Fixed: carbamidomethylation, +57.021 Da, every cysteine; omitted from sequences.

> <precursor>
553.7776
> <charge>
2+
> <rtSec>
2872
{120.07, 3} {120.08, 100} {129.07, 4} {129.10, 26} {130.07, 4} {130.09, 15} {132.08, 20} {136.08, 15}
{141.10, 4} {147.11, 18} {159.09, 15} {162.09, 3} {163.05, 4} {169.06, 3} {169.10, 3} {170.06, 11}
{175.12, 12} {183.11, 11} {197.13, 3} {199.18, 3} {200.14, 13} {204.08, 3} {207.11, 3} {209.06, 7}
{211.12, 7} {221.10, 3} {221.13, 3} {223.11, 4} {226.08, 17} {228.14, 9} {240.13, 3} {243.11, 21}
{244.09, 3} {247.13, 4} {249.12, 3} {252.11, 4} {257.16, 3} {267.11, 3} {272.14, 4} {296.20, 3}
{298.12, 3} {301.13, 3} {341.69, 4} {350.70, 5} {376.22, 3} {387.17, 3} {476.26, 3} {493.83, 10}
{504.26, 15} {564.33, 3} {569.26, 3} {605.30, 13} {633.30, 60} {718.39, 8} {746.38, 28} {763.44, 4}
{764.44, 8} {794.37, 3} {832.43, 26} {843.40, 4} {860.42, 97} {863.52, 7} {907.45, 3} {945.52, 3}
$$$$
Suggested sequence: ARFEELNID (0.95)
Mass error: +0.2 ppm; Matched intensity: 54%; Cleavages seen: 4 of 8; Protein match: Heat shock 70 kDa protein 3 (HSP70-3, O65719); Protein positions: 306-314; Measured neutral mass: 1105.541 Da; Termini: one end was not made by the enzyme; Order not fixed by the main ion series: A1-E4, I8-D9
What each peak is: imm(F) at 120.08, internal-LN-CO at 200.14, b2-NH3 at 211.12, internal-LN at 228.14, y2 at 247.13, a4 at 476.26, b4 at 504.26, a5 at 605.30, b5 at 633.30, a6 at 718.39, b6 at 746.38, a7 at 832.43, b7-NH3 at 843.40, b7 at 860.42

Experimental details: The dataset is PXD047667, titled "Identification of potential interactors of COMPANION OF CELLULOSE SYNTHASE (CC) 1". The analysed material came from Arabidopsis thaliana. 10-day liquid-grown seedlings; microsomal fraction, GFP-Trap agarose immunoprecipitation, on-bead trypsin digestion, C18 desalting; LC-MS/MS on Q Exactive HF. Conditions of this sample: material: seedlings; time: 10 days growth; medium: liquid half-strength Murashige and Skoog with 1% sucrose; extract: microsomal fraction, anti-GFP immunoprecipitation. enzyme=trypsin. Precursors were fragmented using HCD; instrument: Q Exactive HF.